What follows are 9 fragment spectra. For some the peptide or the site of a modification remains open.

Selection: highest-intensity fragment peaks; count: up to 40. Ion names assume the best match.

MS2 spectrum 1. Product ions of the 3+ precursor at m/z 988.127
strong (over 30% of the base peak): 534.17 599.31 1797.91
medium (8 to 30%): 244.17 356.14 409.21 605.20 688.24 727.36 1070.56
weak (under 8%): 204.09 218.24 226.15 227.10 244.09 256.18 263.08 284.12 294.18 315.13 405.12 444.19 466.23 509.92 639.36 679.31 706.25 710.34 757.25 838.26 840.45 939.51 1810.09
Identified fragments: y(16) = 1797.91; b(4) = 534.17; y(5) = 599.31; y(2) = 244.17; b(5) = 605.20; internal PEE = 356.14; internal PPVD = 409.21; y(9) = 1070.56; y(6) = 727.36; b(6)-H2O = 688.24; b(6) = 706.25; internal VPP = 294.18; y(6)-NH3 = 710.34; b(3) = 405.12; y(2)-H2O = 226.15; internal PPVDG = 466.23; y(8) = 939.51; internal PE = 227.10; y(7) = 840.45
ID: C[+57.0215]FN[-17.0265]EATC[+57.0215]ISVPPVDGYVMVLQPEEPK 40%

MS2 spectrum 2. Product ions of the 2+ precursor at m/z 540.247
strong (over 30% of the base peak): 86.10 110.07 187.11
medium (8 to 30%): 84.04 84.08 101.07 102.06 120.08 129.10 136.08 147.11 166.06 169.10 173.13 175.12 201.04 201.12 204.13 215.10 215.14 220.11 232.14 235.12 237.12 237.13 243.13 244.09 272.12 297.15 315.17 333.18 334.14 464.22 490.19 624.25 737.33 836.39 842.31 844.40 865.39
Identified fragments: imm L/I = 86.10; a(2) = 187.11; y(1)-H2O = 129.10; b(2) = 215.10; y(4) = 624.25; b(3) = 272.12; y(5) = 737.33; y(7) = 865.39; imm K-NH3 = 84.08; y(2) = 333.18; internal DGA = 244.09; y(3) = 464.22; y(2)-H2O = 315.17; y(1) = 147.11
ID: VDGALC[+57.0215]ME[+57.0215]K 55%; or VDGALC[+57.0215]MEK[+57.0215] 20%
The fragments leave the site open.

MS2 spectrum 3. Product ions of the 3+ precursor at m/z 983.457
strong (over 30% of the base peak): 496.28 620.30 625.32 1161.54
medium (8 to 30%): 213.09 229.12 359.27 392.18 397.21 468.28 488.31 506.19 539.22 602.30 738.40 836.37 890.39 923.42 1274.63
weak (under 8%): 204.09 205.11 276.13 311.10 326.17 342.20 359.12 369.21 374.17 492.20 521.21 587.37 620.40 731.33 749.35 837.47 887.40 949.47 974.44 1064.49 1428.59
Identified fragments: y(10) = 1161.54; y(5) = 620.30; internal PD = 213.09; y(11) = 1274.63; y(7) = 836.37; b(4) = 539.22; internal FQDD = 506.19; b(8) = 923.42; y(5)-H2O = 602.30; b(3) = 392.18; b(2) = 229.12; b(3)-H2O = 374.17; b(4)-H2O = 521.21; internal QDD = 359.12; internal FQ = 276.13; b(12) = 1428.59; internal IPD = 326.17; y(8) = 949.47; y(6) = 749.35; internal YM[+15.9949] = 311.10; y(6)-H2O = 731.33; y(9) = 1064.49
ID: EVYM[+15.9949]PSSIFQDDFVIPDISEPGTW[+31.9898]K 85%
Chemical formula: C134H194N28O45S; Calculated monoisotopic mass: 2947.3474 Da; Backbone bonds with an ion: 12 of 24

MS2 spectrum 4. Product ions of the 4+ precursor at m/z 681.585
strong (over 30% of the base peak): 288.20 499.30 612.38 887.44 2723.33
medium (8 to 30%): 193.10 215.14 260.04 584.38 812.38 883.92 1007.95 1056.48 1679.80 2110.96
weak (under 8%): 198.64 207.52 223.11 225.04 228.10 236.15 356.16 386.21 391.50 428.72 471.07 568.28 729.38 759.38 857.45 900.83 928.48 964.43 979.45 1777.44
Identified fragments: b(5) = 612.38; y(2) = 288.20; b(4) = 499.30; y(7) = 887.44; y(17) = 2110.96; y(13) = 1679.80; internal TI = 215.14; b(20)(3+) = 812.38; y(14)(2+) = 883.92; a(5) = 584.38; b(3) = 386.21
ID: RQTILPSC[+57.0215]SYEDKEKPNC[+57.0215]LDLR with an M+1 precursor 30%

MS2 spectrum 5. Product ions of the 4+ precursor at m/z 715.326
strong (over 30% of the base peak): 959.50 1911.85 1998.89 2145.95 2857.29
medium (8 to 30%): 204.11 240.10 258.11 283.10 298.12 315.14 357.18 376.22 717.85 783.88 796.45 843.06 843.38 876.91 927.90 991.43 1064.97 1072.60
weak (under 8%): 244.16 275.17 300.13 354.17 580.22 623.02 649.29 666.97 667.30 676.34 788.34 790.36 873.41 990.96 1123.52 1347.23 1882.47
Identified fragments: y(17) = 2145.95; y(16) = 1998.89; y(15) = 1911.85; b(2)-NH3 = 298.12; b(2) = 315.14; b(7)-NH3 = 843.38; y(16)-NH3(2+) = 991.43; y(3) = 376.22; y(11)(2+) = 717.85; y(17)-NH3(2+) = 1064.97; internal QGN = 300.13; y(16)(3+) = 666.97; y(16)-H2O(2+) = 990.96; y(2) = 275.17; y(5) = 676.34
ID: WQQGNVFSC[+57.0215]SVMHEALH[+57.0215]NHYTQK 15%; or WQQGNVFSC[+57.0215]SVMH[+57.0215]EALHNHYTQK 15%; or WQQGNVFSC[+57.0215]SVMHE[+57.0215]ALHNHYTQK 5%
The fragments leave the site open.

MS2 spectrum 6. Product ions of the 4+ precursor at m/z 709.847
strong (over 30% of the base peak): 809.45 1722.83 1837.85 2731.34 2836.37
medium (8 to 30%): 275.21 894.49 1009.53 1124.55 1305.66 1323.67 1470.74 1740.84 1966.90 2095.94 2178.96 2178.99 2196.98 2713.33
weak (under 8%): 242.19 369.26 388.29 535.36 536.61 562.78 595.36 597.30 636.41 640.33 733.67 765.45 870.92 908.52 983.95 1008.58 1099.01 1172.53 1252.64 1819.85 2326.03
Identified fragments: no ion series assigned
ID: unknown

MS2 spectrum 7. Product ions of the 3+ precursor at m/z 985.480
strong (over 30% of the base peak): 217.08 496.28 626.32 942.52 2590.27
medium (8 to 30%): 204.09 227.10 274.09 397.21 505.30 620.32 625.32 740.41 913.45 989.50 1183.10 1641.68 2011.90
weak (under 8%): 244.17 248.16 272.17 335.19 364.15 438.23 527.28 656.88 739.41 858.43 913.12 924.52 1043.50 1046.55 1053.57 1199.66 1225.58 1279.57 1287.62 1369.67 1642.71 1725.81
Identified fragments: b(2) = 217.08; y(23)(3+) = 913.45; y(5) = 505.30; y(20)(2+) = 1183.10; y(2) = 248.16; b(3) = 364.15; y(22)-NH3(2+) = 1287.62; y(3) = 335.19; y(23)(2+) = 1369.67; y(10)-NH3(2+) = 527.28; y(9)-NH3 = 924.52
ID: SEFPESWLWNVEDLKEPPKNGISTK and an aluminium ion in place of three protons (+23.958 Da), position not fixed by the fragments 40%

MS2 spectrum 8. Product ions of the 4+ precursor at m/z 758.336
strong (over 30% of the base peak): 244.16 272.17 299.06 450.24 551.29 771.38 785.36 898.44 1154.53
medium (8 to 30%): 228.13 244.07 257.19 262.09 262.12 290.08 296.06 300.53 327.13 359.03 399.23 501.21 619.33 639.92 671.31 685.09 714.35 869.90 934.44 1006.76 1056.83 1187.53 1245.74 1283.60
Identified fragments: b(14)(2+) = 785.36; y(9)-NH3 = 1154.53; y(7) = 898.44; y(10)-NH3 = 1283.60
ID: TLHEKTSHSSTEAC[+57.0215]C[+57.0215]ELC[+57.0215]GLYFENR with an M+1 precursor 25%

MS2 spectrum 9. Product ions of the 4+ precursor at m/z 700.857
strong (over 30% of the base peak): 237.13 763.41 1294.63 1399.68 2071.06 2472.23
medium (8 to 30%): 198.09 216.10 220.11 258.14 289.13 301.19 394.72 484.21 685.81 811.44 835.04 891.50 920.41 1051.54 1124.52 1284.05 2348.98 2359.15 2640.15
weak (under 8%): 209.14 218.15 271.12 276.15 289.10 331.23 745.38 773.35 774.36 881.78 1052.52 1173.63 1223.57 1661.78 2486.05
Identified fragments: y(7) = 763.41; y(18) = 2071.06; y(21) = 2472.23; y(20) = 2359.15; y(9) = 1051.54; b(3)-H2O = 198.09; internal SGL = 258.14; y(8) = 891.50; b(3) = 216.10
ID: ASGLLC[+57.0215]QPHSHSLVYVC[+57.0215]KPTFVGSR 90%
Chemical formula: C123H194N36O35S2; Calculated monoisotopic mass: 2799.3949 Da; Backbone bonds with an ion: 7 of 24; Termini: one end was not made by the enzyme

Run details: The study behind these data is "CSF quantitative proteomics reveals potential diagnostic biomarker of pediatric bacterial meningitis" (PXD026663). The material is from Homo sapiens. The proteins were cleaved with trypsin. The experiment used Q Exactive as its mass spectrometer. The peak lists were processed by MaxQuant, which moves fragments of known charge to their 1+ m/z.